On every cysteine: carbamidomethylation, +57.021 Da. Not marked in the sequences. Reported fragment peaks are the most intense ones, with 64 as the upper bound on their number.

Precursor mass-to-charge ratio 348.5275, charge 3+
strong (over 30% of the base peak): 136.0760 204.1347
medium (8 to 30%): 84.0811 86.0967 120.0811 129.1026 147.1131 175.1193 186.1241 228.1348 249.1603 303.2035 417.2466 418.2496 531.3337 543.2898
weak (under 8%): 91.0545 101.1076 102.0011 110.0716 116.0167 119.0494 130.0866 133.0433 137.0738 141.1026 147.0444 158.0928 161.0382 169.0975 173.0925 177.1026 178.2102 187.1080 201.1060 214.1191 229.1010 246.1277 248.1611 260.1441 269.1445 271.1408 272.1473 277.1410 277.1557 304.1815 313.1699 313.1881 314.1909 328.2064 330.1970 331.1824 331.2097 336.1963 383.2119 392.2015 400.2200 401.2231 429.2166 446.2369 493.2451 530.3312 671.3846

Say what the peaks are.
175.1193 y1, 331.2097 y3, 446.2369 y4, 543.2898 y5, 272.1473 y5^2, 671.3846 y6, 336.1963 y6^2, 158.0928 y1-NH3, 133.0433 a1, 246.1277 a2, 84.0811 imm(K-NH3), 86.0967 imm(L/I), 101.1076 imm(K)

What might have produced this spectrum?
CIVKPDGVR
Probability correct: 99%